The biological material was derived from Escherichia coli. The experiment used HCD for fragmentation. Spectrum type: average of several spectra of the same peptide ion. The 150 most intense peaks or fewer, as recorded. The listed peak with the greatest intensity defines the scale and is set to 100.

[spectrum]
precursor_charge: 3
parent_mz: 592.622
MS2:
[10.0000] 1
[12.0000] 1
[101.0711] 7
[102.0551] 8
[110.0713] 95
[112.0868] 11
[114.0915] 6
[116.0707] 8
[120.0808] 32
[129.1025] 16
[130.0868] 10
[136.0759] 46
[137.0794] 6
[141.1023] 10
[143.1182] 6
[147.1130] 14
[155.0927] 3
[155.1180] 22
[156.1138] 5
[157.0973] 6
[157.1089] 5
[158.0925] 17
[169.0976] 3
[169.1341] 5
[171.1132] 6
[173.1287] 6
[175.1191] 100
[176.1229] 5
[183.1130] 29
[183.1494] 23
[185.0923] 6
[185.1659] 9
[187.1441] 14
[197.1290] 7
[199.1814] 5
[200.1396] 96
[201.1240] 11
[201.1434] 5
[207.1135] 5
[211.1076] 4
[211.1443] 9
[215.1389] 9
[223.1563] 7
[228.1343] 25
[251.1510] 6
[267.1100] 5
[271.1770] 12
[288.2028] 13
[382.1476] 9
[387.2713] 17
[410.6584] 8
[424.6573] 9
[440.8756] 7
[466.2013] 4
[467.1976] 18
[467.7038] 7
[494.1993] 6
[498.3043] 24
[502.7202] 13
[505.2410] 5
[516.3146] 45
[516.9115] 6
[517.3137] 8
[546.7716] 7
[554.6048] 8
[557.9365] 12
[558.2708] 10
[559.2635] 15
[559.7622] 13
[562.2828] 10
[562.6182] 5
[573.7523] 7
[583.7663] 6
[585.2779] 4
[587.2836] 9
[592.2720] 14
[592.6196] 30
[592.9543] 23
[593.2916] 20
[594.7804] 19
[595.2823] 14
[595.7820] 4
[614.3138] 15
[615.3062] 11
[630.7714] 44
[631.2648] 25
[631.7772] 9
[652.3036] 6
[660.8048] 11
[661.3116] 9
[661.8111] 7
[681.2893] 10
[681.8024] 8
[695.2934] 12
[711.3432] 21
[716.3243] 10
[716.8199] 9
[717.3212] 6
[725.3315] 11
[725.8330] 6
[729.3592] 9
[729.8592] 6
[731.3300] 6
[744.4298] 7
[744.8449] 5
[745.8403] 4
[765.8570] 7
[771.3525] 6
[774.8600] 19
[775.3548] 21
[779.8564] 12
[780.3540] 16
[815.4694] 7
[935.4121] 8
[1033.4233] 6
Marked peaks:
y1 +R 175.1191
y2 +L 288.2028
y3 +V 387.2713
y4 +E 516.3146
y6 +LD 744.4298
y7 +A 815.4694
y12²⁺ 725.3315
y13²⁺ +V 774.8600
y13³⁺ 516.9115
y14³⁺ +L 554.6048
b2 +NL 228.1343
b4 +VE(+37.96) 494.1993
b5 +H 631.2648
b7²⁺ +C(+57.02)G 424.6573
b11²⁺ 630.7714
b12²⁺ +E 695.2934
b13²⁺ +V 744.8449
y1-H2O 157.1089
y1-NH3 158.0925
y2-NH3 271.1770
y4-H2O 498.3043
y5-NH3 614.3138
y12-H2O²⁺ 716.3243
y13-H2O²⁺ 765.8570
b2-NH3 211.1076
a2 200.1396
a4 466.2013
p³⁺ 592.6196
GI-CO internal 143.1182
GI internal 171.1132
E immonium 102.0551
H immonium 110.0713
R-NH3 immonium 112.0868
y1+i 176.1229
a2+i 201.1434
y4+i 517.3137
p³⁺+i 592.9543
p³⁺+2i 593.2916
y12-H2O²⁺+i 716.8199
y12-H2O²⁺+2i 717.3212
y12²⁺+i 725.8330
y13²⁺+i 775.3548
Best candidate: NLVEHC(+57.02)GIALDEVLR and a potassium ion in place of a proton (+37.956 Da), position not fixed by the fragments
Chance of being right: 0.99
Protein match: N-acetylglucosamine-6-phosphate deacetylase (nagA, P0AF18) | Location: 319-333 | Species: Escherichia coli